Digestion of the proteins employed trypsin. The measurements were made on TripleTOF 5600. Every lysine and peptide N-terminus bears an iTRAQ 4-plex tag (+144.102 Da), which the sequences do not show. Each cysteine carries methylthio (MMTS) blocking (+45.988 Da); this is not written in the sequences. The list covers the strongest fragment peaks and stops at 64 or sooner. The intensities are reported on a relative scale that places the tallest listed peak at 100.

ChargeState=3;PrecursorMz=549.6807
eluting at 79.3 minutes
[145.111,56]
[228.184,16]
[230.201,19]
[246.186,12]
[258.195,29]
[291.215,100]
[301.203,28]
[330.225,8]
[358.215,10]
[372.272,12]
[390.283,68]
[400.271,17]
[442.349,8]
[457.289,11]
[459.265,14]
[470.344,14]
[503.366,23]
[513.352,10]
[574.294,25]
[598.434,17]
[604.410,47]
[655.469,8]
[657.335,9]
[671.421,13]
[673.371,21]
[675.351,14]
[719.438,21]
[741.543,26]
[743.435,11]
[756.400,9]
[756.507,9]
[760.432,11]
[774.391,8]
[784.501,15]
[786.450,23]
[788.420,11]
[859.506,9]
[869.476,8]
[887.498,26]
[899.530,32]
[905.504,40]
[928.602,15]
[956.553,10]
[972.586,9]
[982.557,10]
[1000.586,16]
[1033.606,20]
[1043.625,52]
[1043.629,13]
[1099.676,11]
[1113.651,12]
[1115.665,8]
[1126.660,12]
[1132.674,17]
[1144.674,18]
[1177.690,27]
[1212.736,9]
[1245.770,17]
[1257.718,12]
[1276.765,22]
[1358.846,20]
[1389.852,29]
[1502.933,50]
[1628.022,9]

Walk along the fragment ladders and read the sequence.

The precursor's neutral mass is 1646.020 Da, given m/z 549.6807 and charge 3+.

Starting from water plus a proton (19.018), the y series reads from the C-terminus:
y1 291.215: +272.197 = K(+144.10)
y2 390.283: +99.068 = V
y3 503.366: +113.083 = L/I
y4 604.410: +101.044 = T
y5 719.438: +115.028 = D
y(n) 905.504: +186.066 = a mass that would fit W, or A + D, or E + G
y(n) 1177.690: +272.186 = K(+144.10)
y(n) 1276.765: +99.075 = V
y(n) 1389.852: +113.087 = L/I
Spacing between the final y ion and MH+: 257.18 = L/I with the terminal +144.10

b series, reading in from the N-terminus, initial value a proton (1.007):
b1 258.195: +257.188 = L/I with the terminal +144.10
b3 470.344: +212.149 = a mass that would fit L/I + V
b(n) 928.602: +458.258 = a mass that would fit K(+144.10) + W
b(n) 1043.629: +115.027 = D
b(n) 1144.674: +101.045 = T
Step from the last b ion to MH+ less water: 484.34 = a stretch of undetermined residues

Putting the steps together: LLVK<186.066>DTLVK. This is not a full sequence. Any L could be I.

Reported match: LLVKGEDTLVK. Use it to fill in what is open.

The gap of 186.066 is GE, calculated 186.064.
Whole peptide: calculated 1646.034 Da, measured 1646.020.

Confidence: very strong, 99%
Fragment assignments: a1 (230.201) | b1 (258.195) | y1 (291.215) | int KG (330.225) | y2-H2O (372.272) | y2 (390.283) | a3 (442.349) | int KGE (459.265) | b3 (470.344) | y3 (503.366) | int KGED (574.294) | y4 (604.410) | y5 (719.438) | y7-H2O (887.498) | y7 (905.504) | b6 (928.602) | b7 (1043.629) | b8-H2O (1126.660) | b8 (1144.674) | y8 (1177.690) | y9 (1276.765) | y10 (1389.852)